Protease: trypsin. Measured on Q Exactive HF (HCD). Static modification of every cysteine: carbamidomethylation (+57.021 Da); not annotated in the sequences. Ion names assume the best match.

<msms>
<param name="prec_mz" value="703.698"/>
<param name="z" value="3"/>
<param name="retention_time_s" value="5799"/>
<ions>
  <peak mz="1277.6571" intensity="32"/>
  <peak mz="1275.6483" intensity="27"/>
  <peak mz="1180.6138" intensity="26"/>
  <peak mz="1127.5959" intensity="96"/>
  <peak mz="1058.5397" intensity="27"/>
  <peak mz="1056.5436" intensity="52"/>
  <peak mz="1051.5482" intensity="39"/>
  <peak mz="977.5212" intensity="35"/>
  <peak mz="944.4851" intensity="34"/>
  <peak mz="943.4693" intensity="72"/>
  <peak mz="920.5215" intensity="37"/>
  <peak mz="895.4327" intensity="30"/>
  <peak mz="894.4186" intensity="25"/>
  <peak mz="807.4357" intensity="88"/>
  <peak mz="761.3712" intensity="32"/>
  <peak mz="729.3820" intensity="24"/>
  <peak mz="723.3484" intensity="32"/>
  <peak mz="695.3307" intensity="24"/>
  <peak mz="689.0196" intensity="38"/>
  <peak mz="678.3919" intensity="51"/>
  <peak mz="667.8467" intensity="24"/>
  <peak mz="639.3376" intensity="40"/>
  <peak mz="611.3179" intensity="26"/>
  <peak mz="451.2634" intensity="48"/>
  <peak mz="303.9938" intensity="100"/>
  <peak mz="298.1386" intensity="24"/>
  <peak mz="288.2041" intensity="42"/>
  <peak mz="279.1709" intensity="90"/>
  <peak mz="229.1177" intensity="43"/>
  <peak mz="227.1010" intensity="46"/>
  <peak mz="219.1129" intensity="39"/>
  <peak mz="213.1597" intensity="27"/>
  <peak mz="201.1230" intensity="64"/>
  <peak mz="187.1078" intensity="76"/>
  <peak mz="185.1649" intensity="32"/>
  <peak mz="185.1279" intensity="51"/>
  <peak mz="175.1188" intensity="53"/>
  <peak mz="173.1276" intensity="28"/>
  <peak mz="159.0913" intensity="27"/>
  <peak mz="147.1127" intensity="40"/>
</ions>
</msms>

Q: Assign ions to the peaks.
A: {"175.1188": "y1+", "288.2041": "y2+", "451.2634": "y3+", "678.3919": "y5+", "807.4357": "y6+", "920.5215": "y7+", "1051.5482": "y8+", "1180.6138": "y9+", "1277.6571": "y10+", "639.3376": "y10++", "185.1279": "b2+", "761.3712": "b7+", "298.1386": "internal APE"}

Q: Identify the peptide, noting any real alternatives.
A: LAQGEYVAPEMIENIYIR
P(correct): 99%

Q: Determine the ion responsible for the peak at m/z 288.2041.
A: m/z 288.2041: y2+, the last 2 residues (IR), charge 1+.

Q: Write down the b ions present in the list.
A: b2 and b7.

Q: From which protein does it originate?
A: Long-chain-fatty-acid--CoA ligase (ACSL6, A0A3Q1NEA4), residues 655 to 672.

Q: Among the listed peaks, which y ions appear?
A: y1, y2, y3, y5, y6, y7, y8, y9 and y10.